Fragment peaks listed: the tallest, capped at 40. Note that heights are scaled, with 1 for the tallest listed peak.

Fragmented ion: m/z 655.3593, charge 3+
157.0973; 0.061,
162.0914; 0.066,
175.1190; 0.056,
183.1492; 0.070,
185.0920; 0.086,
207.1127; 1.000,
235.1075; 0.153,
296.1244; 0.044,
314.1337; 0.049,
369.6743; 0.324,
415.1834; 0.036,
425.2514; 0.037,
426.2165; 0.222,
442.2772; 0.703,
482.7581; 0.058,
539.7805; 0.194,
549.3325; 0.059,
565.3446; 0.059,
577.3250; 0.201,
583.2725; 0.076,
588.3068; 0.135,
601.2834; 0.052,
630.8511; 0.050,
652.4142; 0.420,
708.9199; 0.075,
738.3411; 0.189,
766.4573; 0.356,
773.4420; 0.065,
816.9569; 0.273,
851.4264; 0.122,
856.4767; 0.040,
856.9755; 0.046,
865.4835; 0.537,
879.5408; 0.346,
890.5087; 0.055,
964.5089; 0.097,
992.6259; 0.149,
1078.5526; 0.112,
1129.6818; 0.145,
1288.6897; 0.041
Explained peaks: y1 = 175.12, y4 = 442.28, y6 = 652.41, y7 = 766.46, y8 = 879.54, y9 = 992.63, y10 = 1129.68, y10(2+) = 565.34, y13(2+) = 708.92, y14(2+) = 773.44, y15(2+) = 816.96, y16(2+) = 865.48, y16(3+) = 577.33, b2 = 235.11, y4-NH3 = 425.25, y16-H2O(2+) = 856.48, y16-NH3(2+) = 856.98, a2 = 207.11, internal PS-CO = 157.10, internal PS = 185.09, internal PSE-H2O = 296.12, internal PSE = 314.13, internal PSET = 415.18, internal PSETSV = 601.28
ID: SFPSETSVHIINPIPLGR [0.99]
Elemental formula: C89H142N24O26 | Precursor error: +1.7 ppm | Intensity explained: 73% | Bond coverage: 11 of 17 | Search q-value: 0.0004 | Neutral mass: 1963.056 Da | Residues whose order the peaks leave open: S1-F2, T6-V8, P13-I14, P15-G17

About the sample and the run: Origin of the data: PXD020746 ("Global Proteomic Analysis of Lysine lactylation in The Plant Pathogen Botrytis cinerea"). Sample conditions: organism: Botrytis cinerea; strain: B05.10; material: mycelium; genotype: wild type; medium: YEPD; extract: anti-lactyllysine enriched tryptic peptides. Cleaved with trypsin. Spectra were acquired by HCD fragmentation; the instrument was Q Exactive HF.